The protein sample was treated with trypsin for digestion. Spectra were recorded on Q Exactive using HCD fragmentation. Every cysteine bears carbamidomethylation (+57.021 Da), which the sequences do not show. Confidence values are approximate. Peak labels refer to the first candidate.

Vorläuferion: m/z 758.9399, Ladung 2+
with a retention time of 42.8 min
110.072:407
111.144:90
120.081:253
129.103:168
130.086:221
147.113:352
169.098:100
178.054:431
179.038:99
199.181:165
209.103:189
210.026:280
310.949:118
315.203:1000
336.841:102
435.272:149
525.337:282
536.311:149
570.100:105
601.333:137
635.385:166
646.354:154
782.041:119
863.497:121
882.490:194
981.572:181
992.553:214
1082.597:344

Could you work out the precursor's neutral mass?
The value is 1515.865 Da, the product of (m/z − 1.00728) and 2.

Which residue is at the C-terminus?
Lysine, written K.

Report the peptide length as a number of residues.
The peptide has 14 residues.

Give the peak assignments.
y1 +K at 147.113 | y3 +PA at 315.203 | y5 +PL at 525.337 | y8 +LDE at 882.490 | y9 +V at 981.572 | y10 +T at 1082.597 | b4 at 435.272 | b5 +T at 536.311 | b6 +V at 635.385 | b8 +LD at 863.497 | b9 +E at 992.553 | y1-H2O at 129.103 | y1-NH3 at 130.086 | y11-H2O 2+ at 601.333 | a2 at 199.181 | int. PA at 169.098 | int. AH at 209.103 | imm(H) at 110.072

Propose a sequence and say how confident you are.
LLAHTVLDEPLPAK 0.99